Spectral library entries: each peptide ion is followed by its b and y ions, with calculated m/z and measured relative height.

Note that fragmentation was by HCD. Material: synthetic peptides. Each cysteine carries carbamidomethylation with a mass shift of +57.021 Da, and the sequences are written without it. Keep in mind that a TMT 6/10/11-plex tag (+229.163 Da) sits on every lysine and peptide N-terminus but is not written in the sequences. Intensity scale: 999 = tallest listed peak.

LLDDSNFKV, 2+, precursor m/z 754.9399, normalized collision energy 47
343.254	999	b1
456.338	210	b2
475.344	210	y2
571.365	350	b3
622.413	110	y3
686.392	360	b4
736.456	30	y4
773.424	70	b5
823.488	60	y5
887.467	110	b6
938.514	30	y6
1034.536	20	b7
1053.541	20	y7

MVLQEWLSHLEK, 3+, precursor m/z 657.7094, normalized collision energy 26
361.211	80	b1
376.276	330	y1
378.234	769	y4^2
421.750	509	y5^2
460.279	150	b2
478.292	140	y6^2
505.318	989	y2
571.332	180	y7^2
573.363	210	b3
618.402	999	y3
635.853	40	y8^2

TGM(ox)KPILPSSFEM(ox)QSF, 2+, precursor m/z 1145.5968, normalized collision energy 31
166.086	50	y1
253.118	20	y2
331.218	70	b1
381.177	60	y3
388.239	20	b2
528.212	110	y4
535.275	40	b3
656.907	20	b8^2
657.255	20	y5
700.423	60	b9^2
743.939	110	b10^2
804.323	20	y6
817.473	110	b11^2
881.994	390	b12^2
891.355	10	y7
892.533	270	b4
955.512	350	b13^2
978.387	20	y8
989.585	20	b5
1019.541	280	b14^2
1063.057	150	b15^2
1075.440	709	y9
1102.669	340	b6
1188.524	140	y10
1215.754	999	b7
1398.661	70	y12
1486.870	40	b10
1633.939	40	b11
1762.981	40	b12

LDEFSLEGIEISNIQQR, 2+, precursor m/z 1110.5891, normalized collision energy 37
175.119	290	y1
303.178	90	y2
343.254	320	b1
431.236	130	y3
458.281	999	b2
544.320	90	y4
587.324	579	b3
658.363	60	y5
734.392	300	b4
745.395	170	y6
821.424	400	b5
858.479	320	y7
934.508	220	b6
987.522	150	y8
1063.551	310	b7
1100.606	60	y9
1120.572	300	b8
1157.627	390	y10
1233.656	130	b9
1286.670	160	y11
1362.699	170	b10
1399.754	70	y12
1475.783	30	b11
1486.786	110	y13
1633.854	50	y14
1762.897	60	y15
1877.924	40	y16

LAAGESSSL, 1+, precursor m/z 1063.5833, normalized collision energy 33
219.134	30	y2
306.166	10	y3
343.254	869	b1
393.198	20	y4
414.291	999	b2
485.328	749	b3
542.350	360	b4
650.299	10	y7
671.393	859	b5
721.336	40	y8
758.425	430	b6
845.457	320	b7
932.489	220	b8

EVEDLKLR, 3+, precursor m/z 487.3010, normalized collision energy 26
175.119	170	y1
323.234	10	y3^2
359.213	40	b1
379.776	999	y4^2
437.290	170	y5^2
458.281	30	b2
501.811	10	y6^2
551.345	70	y7^2
586.850	250	b6^2
643.392	250	b7^2
702.351	490	b4

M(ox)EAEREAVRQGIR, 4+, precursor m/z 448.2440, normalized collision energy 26
175.119	190	y1
288.203	20	y2
345.224	110	y3
362.216	280	y9^3
364.730	30	y6^2
377.206	40	b1
400.248	230	y7^2
405.230	30	y10^3
428.909	999	y11^3
439.898	170	b9^3
464.770	230	y8^2
471.923	70	y12^3
473.283	180	y4
482.584	40	b10^3
496.239	100	b6^2
501.591	50	b11^3
506.248	330	b2
531.758	180	b7^2
539.286	290	b12^3
577.285	50	b3
581.292	110	b8^2
706.328	50	b4

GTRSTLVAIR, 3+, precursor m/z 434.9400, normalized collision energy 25
175.119	666	y1
272.674	333	b3^2
458.309	333	y4
508.309	999	b8^2
508.814	666	y9^2
564.851	666	b9^2

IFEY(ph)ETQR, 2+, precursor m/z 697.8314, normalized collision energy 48
175.119	999	y1
303.178	280	y2
343.254	779	b1
404.225	300	y3
490.323	440	b2
533.268	40	y4
619.365	799	b3
776.297	60	y5
862.395	110	b4
905.340	20	y6
991.438	70	b5
1052.408	80	y7

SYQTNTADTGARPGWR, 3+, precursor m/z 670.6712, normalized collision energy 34
175.119	120	y1
450.744	999	y8^2
515.273	160	y4
608.324	80	b3
709.372	40	b4
748.371	120	b12^2
823.415	80	b5
918.447	120	b15^2
1110.526	200	b8

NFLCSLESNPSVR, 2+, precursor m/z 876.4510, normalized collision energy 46
175.119	959	y1
274.187	90	y2
330.177	60	y6^2
344.213	999	b1
458.272	360	y4
491.282	679	b2
572.315	70	y5
604.366	320	b3
659.347	170	y6
764.396	210	b4
788.390	40	y7
851.428	240	b5
901.474	30	y8
964.512	80	b6
988.506	60	y9
1093.555	60	b7
1148.536	50	y10

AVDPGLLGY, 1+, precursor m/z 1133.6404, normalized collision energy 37
301.207	320	b1
400.276	180	b2
515.303	999	b3
612.355	30	b4
619.345	30	y6
669.377	190	b5
782.461	110	b6
895.545	30	b7
952.567	10	b8

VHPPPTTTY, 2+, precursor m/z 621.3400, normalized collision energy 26
182.081	50	y1
283.129	100	y2
329.239	80	b1
330.705	20	b4^2
384.177	30	y3
429.755	90	b6^2
466.298	999	b2
480.279	90	b7^2
530.803	160	b8^2
563.350	80	b3
582.277	50	y5
660.403	10	b4
679.330	150	y6
776.383	789	y7
858.503	80	b6
959.551	50	b7
1060.599	10	b8